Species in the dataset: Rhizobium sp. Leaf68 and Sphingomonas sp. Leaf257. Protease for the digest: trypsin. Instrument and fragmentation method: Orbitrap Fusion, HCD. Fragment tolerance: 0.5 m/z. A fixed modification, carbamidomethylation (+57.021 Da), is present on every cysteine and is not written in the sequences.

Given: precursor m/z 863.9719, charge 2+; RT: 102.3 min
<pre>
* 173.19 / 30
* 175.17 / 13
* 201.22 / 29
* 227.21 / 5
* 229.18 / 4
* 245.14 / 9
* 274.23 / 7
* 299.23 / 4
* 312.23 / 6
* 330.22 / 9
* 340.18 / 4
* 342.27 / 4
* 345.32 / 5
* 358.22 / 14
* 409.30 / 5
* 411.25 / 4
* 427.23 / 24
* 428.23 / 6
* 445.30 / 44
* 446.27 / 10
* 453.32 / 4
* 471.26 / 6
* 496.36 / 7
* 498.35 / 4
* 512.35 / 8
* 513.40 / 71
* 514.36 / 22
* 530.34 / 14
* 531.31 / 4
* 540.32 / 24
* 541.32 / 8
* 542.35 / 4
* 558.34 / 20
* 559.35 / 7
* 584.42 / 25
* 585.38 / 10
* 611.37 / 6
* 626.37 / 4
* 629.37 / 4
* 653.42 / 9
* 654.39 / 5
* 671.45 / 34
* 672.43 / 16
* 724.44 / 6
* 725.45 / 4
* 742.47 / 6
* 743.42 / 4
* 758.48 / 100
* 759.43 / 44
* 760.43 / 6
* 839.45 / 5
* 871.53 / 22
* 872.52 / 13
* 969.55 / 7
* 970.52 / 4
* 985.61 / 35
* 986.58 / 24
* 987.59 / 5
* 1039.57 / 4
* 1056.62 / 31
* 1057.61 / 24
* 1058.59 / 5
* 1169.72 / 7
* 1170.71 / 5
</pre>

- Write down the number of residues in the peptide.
  Number of residues: 17.

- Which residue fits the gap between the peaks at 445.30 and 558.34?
  Observed difference: 113.04. Matching residue: leucine or isoleucine (L/I). Residue mass: 113.08.

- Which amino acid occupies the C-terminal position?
  R, arginine.

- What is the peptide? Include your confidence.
  - SIEDILANISSAPAAVR [99%]

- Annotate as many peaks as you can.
  173.19 a2; 175.17 y1; 201.22 b2; 274.23 y2; 312.23 b3-H2O; 330.22 b3; 345.32 y3; 427.23 b4-H2O; 445.30 b4; 446.27 b4+i; 496.36 y5-NH3; 513.40 y5; 514.36 y5+i; 530.34 a5; 540.32 b5-H2O; 558.34 b5; 559.35 b5+i; 584.42 y6; 585.38 y6+i; 653.42 b6-H2O or y7-H2O; 671.45 y7 or b6; 724.44 b7-H2O; 742.47 b7; 758.48 y8; 759.43 y8+i; 839.45 b8-NH3; 871.53 y9; 872.52 y9+i; 969.55 b9; 970.52 b9+i; 985.61 y10; 986.58 y10+i; 1056.62 y11; 1057.61 y11+i; 1169.72 y12; 1170.71 y12+i